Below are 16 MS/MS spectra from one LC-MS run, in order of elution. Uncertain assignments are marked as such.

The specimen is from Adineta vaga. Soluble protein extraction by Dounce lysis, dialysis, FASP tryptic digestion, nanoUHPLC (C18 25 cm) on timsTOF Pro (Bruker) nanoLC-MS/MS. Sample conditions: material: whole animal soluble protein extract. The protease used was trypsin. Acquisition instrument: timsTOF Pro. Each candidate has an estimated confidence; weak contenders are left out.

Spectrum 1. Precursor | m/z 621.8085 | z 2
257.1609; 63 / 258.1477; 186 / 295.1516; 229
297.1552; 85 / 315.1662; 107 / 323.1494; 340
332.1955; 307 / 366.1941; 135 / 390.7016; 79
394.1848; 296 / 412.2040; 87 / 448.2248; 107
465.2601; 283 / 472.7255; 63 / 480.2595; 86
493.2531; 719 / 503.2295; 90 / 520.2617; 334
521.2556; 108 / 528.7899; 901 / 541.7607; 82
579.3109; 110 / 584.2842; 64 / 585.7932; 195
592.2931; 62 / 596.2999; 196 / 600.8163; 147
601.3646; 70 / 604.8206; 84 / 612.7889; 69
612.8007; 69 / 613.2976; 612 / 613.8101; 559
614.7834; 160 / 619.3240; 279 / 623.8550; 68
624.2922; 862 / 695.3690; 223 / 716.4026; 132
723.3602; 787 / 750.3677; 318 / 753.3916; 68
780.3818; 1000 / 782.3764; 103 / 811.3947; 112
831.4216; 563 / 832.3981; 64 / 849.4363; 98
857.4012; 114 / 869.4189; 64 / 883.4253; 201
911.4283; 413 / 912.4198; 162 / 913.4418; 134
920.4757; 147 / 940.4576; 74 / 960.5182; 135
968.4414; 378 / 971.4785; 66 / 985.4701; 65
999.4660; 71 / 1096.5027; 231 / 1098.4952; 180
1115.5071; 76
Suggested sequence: H[Carbamidomethyl]QAVMVGMGQK 45% / [Carbamidomethyl]-HQAVMVGMGQK 25% / none of these 30%
These differ only in where the modification sits.
Explained peaks, assuming the first: 257.16 = y2-H2O, 258.15 = y2-NH3, 295.15 = a2, 315.17 = y3-NH3, 323.15 = b2, 332.20 = y3, 366.19 = a3, 390.70 = b7(2+), 394.18 = b3, 465.26 = a4, 493.25 = b4, 503.23 = y5-NH3, 520.26 = y5, 596.30 = a5, 612.80 = parent-H2O(2+), 613.30 = parent-NH3(2+), 619.32 = y6, 624.29 = b5, 695.37 = a6, 723.36 = b6, 750.37 = y7, 780.38 = b7, 832.40 = y8-NH3, 849.44 = y8, 883.43 = a8, 911.43 = b8, 920.48 = y9, 940.46 = a9, 968.44 = b9, 1096.50 = b10

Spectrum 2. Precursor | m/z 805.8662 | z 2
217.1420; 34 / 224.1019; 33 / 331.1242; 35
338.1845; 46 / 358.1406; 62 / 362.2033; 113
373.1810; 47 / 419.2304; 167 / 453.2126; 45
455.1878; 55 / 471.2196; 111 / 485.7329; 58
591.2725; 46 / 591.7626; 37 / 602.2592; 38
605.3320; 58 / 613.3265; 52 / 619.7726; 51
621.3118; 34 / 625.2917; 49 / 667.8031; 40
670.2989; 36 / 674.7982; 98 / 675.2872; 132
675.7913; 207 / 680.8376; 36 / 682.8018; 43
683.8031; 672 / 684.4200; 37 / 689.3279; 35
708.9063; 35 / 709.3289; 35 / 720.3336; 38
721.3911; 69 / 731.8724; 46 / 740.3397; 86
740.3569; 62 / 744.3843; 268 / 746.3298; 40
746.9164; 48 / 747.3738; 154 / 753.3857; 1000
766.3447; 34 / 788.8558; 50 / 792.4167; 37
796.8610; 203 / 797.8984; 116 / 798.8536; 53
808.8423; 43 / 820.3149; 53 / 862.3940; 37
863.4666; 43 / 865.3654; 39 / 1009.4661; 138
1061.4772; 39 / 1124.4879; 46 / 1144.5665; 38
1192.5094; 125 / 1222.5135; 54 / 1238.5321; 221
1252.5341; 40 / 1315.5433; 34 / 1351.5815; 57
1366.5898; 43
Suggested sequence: MIQGGDFDRGDGTGGK 99%
Explained peaks: 331.12 = internal GDGT, 362.20 = y4, 419.23 = y5, 591.27 = y7, 602.26 = b6, 619.77 = y13(2+), 674.80 = y14-H2O(2+), 675.29 = y14-NH3(2+), 675.79 = b13(2+), 683.80 = y14(2+), 740.34 = y15(2+), 747.37 = y8, 796.86 = parent-H2O(2+), 862.39 = y9, 1009.47 = y10, 1124.49 = y11, 1192.51 = b11, 1238.53 = y13, 1366.59 = y14

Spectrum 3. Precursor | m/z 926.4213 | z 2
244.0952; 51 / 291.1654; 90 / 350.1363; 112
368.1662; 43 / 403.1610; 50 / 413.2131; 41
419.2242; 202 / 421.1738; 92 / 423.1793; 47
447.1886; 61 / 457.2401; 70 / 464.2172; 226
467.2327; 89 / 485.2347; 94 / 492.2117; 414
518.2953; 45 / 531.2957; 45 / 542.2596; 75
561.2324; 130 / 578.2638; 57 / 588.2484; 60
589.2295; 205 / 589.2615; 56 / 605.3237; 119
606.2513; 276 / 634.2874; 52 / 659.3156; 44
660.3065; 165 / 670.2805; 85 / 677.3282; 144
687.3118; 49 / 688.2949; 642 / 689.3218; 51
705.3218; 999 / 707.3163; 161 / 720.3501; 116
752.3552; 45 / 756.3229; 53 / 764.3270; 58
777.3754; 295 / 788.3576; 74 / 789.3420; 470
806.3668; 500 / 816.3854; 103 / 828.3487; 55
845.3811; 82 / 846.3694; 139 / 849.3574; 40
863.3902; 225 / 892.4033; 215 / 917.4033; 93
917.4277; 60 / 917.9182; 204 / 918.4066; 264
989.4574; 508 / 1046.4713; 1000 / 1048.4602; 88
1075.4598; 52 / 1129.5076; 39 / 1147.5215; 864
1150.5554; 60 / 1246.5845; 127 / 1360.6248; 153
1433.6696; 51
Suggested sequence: GYEAANVTGPN[Deamidated]GDSVQGSK 99%
Explained peaks: 291.17 = y3, 350.14 = b3, 403.16 = b4-H2O, 419.22 = y4, 421.17 = b4, 464.22 = a5, 492.21 = b5, 518.30 = y5, 588.25 = b6-H2O, 589.23 = b6-NH3, 605.32 = y6, 606.25 = b6, 677.33 = a7, 687.31 = b7-H2O, 688.29 = b7-NH3, 705.32 = b7, 720.35 = y7, 777.38 = y8, 788.36 = b8-H2O, 789.34 = b8-NH3, 806.37 = b8, 816.39 = y17(2+), 845.38 = b9-H2O, 846.37 = b9-NH3, 863.39 = b9, 892.40 = y9, 917.43 = parent-H2O(2+), 917.92 = parent-NH3(2+), 989.46 = y10, 1046.47 = y11, 1075.46 = b11, 1129.51 = y12-H2O, 1147.52 = y12, 1246.58 = y13, 1360.62 = y14

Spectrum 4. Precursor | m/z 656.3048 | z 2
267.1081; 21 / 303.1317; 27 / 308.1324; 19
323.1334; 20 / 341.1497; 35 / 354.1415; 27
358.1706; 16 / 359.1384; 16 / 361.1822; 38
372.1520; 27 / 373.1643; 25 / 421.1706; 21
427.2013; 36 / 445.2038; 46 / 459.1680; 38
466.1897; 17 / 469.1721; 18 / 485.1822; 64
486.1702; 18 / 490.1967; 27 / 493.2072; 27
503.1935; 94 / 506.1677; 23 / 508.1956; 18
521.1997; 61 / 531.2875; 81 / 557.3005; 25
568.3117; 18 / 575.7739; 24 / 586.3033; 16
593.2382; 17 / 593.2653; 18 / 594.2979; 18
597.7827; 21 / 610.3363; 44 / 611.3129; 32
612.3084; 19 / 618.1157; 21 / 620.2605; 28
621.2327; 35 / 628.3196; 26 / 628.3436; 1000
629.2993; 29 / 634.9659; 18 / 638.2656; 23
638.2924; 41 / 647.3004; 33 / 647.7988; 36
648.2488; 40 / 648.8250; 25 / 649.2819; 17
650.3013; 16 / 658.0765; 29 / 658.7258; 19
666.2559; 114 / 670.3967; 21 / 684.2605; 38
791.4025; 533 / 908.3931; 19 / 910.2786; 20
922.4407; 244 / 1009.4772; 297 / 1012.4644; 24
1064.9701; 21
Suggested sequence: SGGTSMYPGIADR 99%
Explained peaks: 303.13 = b4, 361.18 = y3, 372.15 = b5-H2O, 493.21 = a6, 503.19 = b6-H2O, 521.20 = b6, 531.29 = y5, 610.34 = y6-H2O, 611.31 = y6-NH3, 628.34 = y6, 647.30 = parent-H2O(2+), 647.80 = parent-NH3(2+), 666.26 = b7-H2O, 684.26 = b7, 791.40 = y7, 922.44 = y8, 1009.48 = y9

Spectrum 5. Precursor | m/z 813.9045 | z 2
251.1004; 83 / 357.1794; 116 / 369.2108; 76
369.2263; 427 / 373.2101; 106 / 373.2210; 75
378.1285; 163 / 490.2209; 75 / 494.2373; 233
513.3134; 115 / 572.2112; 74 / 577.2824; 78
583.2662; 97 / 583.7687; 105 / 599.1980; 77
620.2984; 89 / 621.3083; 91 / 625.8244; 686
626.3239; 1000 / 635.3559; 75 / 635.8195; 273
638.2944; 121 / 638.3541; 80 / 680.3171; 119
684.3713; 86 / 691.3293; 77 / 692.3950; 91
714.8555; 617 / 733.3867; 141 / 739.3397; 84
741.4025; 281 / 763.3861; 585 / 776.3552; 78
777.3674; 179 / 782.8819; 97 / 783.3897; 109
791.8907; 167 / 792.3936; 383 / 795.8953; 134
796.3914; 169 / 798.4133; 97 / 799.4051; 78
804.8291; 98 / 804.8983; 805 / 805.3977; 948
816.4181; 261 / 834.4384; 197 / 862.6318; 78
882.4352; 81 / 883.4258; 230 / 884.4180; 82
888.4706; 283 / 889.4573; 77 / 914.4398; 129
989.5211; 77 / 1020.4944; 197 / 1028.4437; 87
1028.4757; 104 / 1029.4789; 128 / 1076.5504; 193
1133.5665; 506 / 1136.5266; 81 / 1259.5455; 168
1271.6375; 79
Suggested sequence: TPGTHGSTFGGNPLGAR 99%
Explained peaks: 357.18 = b4, 494.24 = b5, 513.31 = y5, 635.82 = y13(2+), 638.29 = b7, 691.33 = b15(2+), 714.86 = y15(2+), 739.34 = b8, 741.40 = y8, 763.39 = y16(2+), 804.90 = parent-H2O(2+), 805.40 = parent-NH3(2+), 888.47 = y9, 989.52 = y10, 1076.55 = y11, 1133.57 = y12

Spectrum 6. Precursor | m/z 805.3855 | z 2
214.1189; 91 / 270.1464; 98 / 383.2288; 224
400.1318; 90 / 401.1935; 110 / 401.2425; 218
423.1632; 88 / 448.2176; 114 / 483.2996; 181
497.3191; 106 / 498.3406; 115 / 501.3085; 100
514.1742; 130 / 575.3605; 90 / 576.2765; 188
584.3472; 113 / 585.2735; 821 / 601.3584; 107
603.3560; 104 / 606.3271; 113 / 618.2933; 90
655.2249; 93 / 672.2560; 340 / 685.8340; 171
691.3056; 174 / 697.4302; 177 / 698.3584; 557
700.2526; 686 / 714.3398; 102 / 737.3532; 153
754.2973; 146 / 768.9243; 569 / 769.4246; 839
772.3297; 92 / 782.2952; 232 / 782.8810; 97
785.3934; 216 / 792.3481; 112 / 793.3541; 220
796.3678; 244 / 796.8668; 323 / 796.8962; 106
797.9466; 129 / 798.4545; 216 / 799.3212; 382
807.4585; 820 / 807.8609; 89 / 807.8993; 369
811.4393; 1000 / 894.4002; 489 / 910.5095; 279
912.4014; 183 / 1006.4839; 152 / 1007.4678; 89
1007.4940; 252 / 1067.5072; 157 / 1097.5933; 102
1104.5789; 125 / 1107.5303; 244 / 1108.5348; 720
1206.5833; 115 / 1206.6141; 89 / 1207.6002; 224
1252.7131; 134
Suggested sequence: [Glu->pyro-Glu]-EAGC[Carbamidomethyl]NWVILGHSER 75% / none of these 25%
Explained peaks: 400.13 = b4, 514.17 = b5, 585.27 = y5, 672.26 = a6, 685.83 = y11(2+), 698.36 = y6, 700.25 = b6, 714.34 = y12(2+), 782.30 = b7-NH3, 796.37 = parent-H2O(2+), 796.87 = parent-NH3(2+), 799.32 = b7, 811.44 = y7, 894.40 = b8-H2O, 910.51 = y8, 912.40 = b8, 1007.47 = b9-H2O

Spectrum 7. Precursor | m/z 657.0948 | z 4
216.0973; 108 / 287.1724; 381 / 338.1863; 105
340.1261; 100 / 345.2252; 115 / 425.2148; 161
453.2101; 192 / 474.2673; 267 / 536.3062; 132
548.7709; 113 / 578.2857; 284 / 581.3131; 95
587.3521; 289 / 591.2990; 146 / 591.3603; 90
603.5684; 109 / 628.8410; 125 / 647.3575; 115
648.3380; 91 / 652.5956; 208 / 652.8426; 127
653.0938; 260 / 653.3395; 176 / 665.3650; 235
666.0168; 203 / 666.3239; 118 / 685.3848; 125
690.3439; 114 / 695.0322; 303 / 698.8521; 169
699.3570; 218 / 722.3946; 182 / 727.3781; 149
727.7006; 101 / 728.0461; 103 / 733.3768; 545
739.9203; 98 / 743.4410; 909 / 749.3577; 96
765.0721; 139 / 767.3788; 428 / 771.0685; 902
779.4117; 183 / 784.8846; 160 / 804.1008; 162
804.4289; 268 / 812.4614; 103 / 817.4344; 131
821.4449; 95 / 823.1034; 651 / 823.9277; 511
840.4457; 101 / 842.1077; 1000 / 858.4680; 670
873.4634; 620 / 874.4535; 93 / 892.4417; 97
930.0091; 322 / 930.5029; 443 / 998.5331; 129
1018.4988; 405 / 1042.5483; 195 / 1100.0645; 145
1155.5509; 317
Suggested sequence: TGGVLDSHLVLHQLHC[Carbamidomethyl]N[Deamidated]GVLEGIR 99%
Explained peaks: 216.10 = b3, 340.13 = internal DSH, 345.23 = y3, 453.21 = internal LDSH, 474.27 = y4, 578.29 = y10(2+), 587.35 = y5, 652.60 = parent-H2O(4+), 652.84 = parent-NH3(4+), 653.09 = parent-NH3(4+) iso1, 653.34 = parent-NH3(4+) iso2, 666.02 = y17(3+), 690.34 = y12-NH3(2+), 695.03 = y18(3+), 698.85 = y12(2+), 699.36 = y12(2+) iso1, 733.38 = y19(3+), 743.44 = y7, 749.36 = b8-H2O, 767.38 = b8, 771.07 = y20(3+), 804.10 = y21(3+), 804.43 = b15(2+), 823.10 = y22(3+), 823.93 = y14(2+), 840.45 = y8-H2O, 842.11 = y23(3+), 858.47 = y8, 873.46 = y15(2+), 930.01 = y16(2+), 930.50 = y16(2+) iso1, 998.53 = y17(2+), 1018.50 = y9, 1155.55 = y10

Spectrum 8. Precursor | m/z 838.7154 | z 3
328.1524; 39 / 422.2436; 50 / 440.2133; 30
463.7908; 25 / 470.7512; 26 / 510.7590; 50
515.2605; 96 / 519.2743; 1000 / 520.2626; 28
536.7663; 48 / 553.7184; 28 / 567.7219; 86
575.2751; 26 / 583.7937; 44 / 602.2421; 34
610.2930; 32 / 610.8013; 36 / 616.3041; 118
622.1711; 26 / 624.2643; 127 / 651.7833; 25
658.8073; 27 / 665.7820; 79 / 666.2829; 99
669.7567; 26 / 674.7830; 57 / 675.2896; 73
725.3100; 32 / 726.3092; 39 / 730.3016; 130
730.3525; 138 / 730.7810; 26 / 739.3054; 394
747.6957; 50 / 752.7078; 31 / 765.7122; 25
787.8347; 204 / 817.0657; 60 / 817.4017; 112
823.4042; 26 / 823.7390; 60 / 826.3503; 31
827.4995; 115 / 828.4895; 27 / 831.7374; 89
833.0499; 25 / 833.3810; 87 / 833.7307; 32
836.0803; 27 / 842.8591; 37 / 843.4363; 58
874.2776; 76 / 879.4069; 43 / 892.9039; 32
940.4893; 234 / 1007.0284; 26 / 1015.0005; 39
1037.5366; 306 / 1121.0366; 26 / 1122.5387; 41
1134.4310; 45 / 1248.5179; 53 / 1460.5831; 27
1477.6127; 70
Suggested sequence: C[Pyro-carbamidomethyl]DPEDHHFLLTEPPLNTPENR 65% / none of these 35%
Explained peaks: 328.15 = internal TEP, 422.24 = internal PPLN, 470.75 = y8(2+), 510.76 = y9-NH3(2+), 515.26 = y4, 519.27 = y9(2+), 567.72 = b9(2+), 575.28 = y10-NH3(2+), 583.79 = y10(2+), 616.30 = y5, 624.26 = b10(2+), 665.78 = b11-H2O(2+), 666.28 = b11-H2O(2+) iso1, 674.78 = b11(2+), 675.29 = b11(2+) iso1, 730.30 = b12-H2O(2+), 730.35 = y6, 739.31 = b12(2+), 752.71 = y19(3+), 787.83 = b13(2+), 833.05 = parent-NH3(3+), 843.44 = y7, 874.28 = b7, 892.90 = b15(2+), 940.49 = y8, 1037.54 = y9, 1134.43 = b9, 1477.61 = b12

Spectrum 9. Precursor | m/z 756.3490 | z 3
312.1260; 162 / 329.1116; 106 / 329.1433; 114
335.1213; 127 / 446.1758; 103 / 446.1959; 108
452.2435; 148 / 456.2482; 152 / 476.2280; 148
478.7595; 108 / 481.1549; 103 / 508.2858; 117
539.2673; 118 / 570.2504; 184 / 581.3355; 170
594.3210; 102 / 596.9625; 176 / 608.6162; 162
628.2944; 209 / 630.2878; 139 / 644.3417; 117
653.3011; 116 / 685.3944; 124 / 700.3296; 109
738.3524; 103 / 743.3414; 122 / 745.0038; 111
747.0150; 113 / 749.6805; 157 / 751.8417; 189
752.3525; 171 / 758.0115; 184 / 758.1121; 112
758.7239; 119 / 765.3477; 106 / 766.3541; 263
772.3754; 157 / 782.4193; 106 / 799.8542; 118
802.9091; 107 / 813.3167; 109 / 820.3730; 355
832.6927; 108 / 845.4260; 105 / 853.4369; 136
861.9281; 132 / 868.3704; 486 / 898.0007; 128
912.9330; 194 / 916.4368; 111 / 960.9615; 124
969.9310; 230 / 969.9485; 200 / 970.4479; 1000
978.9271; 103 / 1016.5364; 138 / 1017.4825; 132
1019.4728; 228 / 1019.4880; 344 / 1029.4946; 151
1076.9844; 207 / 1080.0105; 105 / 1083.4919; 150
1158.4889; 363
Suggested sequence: NDVDAIHPGYGFLSEN[Deamidated]GDFAK 65% / none of these 35%
Explained peaks: 329.14 = b3, 570.25 = b11(2+), 628.29 = b6, 700.33 = b13(2+), 743.34 = y14-NH3(2+), 751.84 = y14(2+), 765.35 = b7, 799.85 = b15-NH3(2+), 820.37 = y15(2+), 868.37 = y8, 969.95 = y18(2+), 1019.49 = y19(2+), 1076.98 = y20(2+)

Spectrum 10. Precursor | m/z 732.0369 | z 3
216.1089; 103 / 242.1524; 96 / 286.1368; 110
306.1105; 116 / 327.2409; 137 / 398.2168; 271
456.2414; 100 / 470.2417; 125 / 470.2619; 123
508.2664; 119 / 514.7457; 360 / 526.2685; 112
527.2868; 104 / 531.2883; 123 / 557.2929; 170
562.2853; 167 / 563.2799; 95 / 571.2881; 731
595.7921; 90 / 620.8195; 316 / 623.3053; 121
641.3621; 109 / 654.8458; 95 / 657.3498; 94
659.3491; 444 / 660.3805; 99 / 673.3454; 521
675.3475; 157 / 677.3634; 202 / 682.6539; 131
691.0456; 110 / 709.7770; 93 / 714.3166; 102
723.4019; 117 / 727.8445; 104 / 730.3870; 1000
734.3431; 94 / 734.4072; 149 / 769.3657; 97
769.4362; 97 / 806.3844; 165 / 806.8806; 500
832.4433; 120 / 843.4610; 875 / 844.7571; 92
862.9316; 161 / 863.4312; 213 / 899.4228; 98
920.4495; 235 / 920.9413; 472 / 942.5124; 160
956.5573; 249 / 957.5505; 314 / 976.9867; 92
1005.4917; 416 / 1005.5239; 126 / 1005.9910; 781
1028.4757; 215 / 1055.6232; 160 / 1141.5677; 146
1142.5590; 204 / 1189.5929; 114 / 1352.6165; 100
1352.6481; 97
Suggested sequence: AIGIDLGTTYSC[Carbamidomethyl]VGIFQH[Carbamidomethyl]GK 55% / AIGIDLGTTYSC[Carbamidomethyl]VGIFQHGK[Carbamidomethyl] 20% / none of these 25%
These differ only in where the modification sits.
Explained peaks, assuming the first: 242.15 = b3, 398.22 = y3, 470.26 = b5, 508.27 = y4-H2O, 526.27 = y4, 673.35 = y5, 723.40 = b8-H2O, 769.37 = y13-NH3(2+), 806.38 = y14(2+), 843.46 = y7, 862.93 = y15(2+), 863.43 = y15(2+) iso1, 920.45 = y16(2+), 942.51 = y8, 976.99 = y17(2+), 1005.49 = y18(2+), 1005.52 = b10, 1005.99 = y18(2+) iso1, 1189.59 = y10, 1352.65 = y11

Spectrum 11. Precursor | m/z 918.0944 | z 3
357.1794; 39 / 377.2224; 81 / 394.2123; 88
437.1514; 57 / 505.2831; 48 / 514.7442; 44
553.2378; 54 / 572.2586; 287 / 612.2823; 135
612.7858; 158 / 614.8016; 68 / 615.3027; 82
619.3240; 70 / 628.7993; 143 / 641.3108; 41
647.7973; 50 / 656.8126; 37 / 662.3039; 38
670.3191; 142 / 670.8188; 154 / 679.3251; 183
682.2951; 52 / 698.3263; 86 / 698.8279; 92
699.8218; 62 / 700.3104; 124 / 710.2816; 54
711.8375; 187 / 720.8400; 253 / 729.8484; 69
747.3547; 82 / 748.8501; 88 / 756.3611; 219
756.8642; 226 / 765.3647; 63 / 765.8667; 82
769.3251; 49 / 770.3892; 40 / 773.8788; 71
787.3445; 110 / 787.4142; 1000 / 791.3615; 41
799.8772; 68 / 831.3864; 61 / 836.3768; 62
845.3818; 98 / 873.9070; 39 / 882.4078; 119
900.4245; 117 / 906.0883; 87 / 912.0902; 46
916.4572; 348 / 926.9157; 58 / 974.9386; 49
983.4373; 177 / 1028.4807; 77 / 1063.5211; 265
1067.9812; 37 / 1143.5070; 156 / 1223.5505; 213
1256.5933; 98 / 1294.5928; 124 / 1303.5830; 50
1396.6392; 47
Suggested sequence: ANHETFSIQDITNACFEP[Oxidation]VNQMVK 98%
Explained peaks: 357.18 = internal IQD, 377.22 = y3, 505.28 = y4, 514.74 = b9(2+), 553.24 = b5, 572.26 = b10(2+), 619.32 = y5, 628.80 = b11(2+), 641.31 = y11(2+), 670.32 = b12-H2O(2+), 670.82 = b12-H2O(2+) iso1, 679.33 = b12(2+), 682.30 = b6-H2O, 698.33 = y12(2+), 698.83 = y12(2+) iso1, 700.31 = b6, 748.85 = y13(2+), 769.33 = b7-H2O, 787.34 = b7, 882.41 = b8-H2O, 900.42 = b8, 912.09 = parent-H2O(3+), 1028.48 = b9, 1143.51 = b10, 1256.59 = b11, 1294.59 = b23-H2O(2+), 1303.58 = b23(2+)

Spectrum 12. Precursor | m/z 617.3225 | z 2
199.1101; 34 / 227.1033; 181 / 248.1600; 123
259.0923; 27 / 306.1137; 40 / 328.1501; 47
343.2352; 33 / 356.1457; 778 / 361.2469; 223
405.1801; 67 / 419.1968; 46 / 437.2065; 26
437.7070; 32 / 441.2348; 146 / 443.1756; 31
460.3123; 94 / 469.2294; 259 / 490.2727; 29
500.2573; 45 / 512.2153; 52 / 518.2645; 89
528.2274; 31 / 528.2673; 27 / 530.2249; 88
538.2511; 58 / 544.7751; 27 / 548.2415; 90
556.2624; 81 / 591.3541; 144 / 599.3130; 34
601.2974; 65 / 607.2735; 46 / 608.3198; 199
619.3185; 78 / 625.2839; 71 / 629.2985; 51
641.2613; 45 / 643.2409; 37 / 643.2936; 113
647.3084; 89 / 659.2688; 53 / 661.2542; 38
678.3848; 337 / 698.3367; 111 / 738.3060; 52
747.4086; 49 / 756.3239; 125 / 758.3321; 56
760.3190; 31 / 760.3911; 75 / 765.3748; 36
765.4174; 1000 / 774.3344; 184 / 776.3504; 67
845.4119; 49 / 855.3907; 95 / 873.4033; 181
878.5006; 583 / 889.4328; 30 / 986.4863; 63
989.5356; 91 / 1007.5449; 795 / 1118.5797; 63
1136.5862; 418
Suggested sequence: PEEISSMVLTK 99%
Explained peaks: 199.11 = a2, 227.10 = b2, 248.16 = y2, 259.09 = internal EE, 306.11 = internal SSM, 328.15 = a3, 343.24 = y3-H2O, 356.15 = b3, 361.25 = y3, 405.18 = internal SSMV, 419.20 = internal ISSM, 441.23 = a4, 460.31 = y4, 469.23 = b4, 528.27 = a5, 538.25 = b5-H2O, 556.26 = b5, 591.35 = y5, 608.32 = parent-H2O(2+), 625.28 = b6-H2O, 643.29 = b6, 678.38 = y6, 747.41 = y7-H2O, 756.32 = b7-H2O, 765.42 = y7, 774.33 = b7, 845.41 = a8, 855.39 = b8-H2O, 873.40 = b8, 878.50 = y8, 986.49 = b9, 989.54 = y9-H2O, 1007.54 = y9, 1118.58 = y10-H2O, 1136.59 = y10

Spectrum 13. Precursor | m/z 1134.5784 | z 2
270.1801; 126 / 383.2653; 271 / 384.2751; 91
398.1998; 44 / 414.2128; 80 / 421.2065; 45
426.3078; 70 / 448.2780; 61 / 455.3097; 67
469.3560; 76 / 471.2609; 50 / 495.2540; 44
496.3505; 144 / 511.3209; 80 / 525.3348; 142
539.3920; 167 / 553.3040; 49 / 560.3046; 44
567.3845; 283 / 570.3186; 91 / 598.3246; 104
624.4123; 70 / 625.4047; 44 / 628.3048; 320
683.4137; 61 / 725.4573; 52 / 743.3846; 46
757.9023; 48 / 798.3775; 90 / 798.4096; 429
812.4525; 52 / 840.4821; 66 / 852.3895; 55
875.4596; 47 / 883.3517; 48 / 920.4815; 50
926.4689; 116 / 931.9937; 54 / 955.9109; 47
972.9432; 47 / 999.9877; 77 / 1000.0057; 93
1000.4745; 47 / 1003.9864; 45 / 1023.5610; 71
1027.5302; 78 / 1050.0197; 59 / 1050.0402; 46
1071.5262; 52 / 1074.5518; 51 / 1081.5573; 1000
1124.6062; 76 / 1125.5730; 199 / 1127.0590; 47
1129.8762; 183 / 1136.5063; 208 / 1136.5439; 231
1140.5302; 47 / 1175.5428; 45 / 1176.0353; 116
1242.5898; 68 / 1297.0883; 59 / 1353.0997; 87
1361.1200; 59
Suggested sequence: GLVLLAGTDGENTTQGLD[Dehydrated]GLGER 45% / GLVLLAGTDGENTTQGLDGLGE[Dehydrated]R 40% / none of these 15%
These differ only in where the modification sits.
Explained peaks, assuming the first: 270.18 = b3, 383.27 = b4, 496.35 = b5, 539.39 = a6, 567.38 = b6, 624.41 = b7, 628.30 = y6, 725.46 = b8, 798.41 = y8, 840.48 = b9, 926.47 = y9, 999.99 = y20(2+), 1027.53 = y10, 1125.57 = parent-H2O(2+), 1242.59 = y12

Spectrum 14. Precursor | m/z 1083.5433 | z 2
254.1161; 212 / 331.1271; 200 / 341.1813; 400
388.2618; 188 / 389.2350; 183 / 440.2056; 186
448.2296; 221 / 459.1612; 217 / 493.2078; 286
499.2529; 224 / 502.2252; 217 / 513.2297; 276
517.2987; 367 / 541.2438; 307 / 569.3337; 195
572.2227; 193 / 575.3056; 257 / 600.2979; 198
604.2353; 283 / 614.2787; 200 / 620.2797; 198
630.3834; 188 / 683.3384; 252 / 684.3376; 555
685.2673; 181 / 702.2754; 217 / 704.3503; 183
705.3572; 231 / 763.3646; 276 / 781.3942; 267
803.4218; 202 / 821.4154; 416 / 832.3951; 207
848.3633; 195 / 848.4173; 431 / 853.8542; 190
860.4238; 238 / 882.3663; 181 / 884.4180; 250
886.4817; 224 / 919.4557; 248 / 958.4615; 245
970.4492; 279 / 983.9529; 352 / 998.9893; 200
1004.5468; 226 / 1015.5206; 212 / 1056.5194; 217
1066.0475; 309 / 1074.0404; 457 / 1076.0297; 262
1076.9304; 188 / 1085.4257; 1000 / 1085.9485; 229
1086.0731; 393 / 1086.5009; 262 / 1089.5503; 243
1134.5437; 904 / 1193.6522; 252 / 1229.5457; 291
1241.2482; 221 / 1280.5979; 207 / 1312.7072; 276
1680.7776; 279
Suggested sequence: no peptide assigned

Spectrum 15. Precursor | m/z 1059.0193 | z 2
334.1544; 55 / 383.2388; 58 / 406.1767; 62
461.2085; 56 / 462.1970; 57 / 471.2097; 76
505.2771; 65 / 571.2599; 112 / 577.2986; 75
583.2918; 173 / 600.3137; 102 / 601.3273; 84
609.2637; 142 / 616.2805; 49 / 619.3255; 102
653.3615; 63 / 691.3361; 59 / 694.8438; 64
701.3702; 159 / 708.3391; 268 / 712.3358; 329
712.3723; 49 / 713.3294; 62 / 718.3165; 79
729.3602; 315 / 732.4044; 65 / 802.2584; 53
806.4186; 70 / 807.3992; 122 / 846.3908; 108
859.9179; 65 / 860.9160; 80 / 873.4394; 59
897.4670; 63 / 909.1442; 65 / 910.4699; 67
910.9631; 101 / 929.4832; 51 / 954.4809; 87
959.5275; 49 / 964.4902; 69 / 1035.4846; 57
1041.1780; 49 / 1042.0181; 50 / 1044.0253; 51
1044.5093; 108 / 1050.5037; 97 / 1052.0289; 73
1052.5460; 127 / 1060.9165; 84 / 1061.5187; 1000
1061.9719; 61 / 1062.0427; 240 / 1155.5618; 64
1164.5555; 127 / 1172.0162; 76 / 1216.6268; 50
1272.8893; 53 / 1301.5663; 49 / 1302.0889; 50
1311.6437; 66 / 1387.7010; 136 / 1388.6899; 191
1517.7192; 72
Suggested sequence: GMALNLEPDNVGVVVFGN[Deamidated]DR 80% / none of these 20%
Explained peaks: 462.20 = y4, 583.29 = b6-NH3, 600.31 = b6, 609.26 = y5, 694.84 = y13(2+), 701.37 = a7, 708.34 = y6, 712.34 = b7-NH3, 729.36 = b7, 807.40 = y7, 929.48 = y17(2+), 1050.50 = parent-NH3(2+), 1388.69 = y13, 1517.72 = y14

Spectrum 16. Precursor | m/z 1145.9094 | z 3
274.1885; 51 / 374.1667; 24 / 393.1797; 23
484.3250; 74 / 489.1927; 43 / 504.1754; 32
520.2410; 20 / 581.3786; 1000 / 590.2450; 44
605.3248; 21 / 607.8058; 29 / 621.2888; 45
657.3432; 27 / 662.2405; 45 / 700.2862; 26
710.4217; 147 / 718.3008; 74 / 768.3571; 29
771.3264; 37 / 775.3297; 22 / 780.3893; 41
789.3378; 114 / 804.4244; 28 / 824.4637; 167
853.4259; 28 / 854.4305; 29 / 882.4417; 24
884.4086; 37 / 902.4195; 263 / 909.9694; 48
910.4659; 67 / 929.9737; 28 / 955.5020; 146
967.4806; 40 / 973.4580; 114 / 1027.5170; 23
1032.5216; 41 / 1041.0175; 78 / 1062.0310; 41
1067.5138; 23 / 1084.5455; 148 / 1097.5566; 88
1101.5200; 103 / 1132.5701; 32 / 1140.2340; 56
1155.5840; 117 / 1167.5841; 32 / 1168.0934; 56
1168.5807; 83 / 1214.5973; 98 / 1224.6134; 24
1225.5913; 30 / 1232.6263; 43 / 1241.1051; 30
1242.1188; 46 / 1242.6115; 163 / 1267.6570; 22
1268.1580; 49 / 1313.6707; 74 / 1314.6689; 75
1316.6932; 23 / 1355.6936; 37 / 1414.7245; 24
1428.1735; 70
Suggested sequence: none found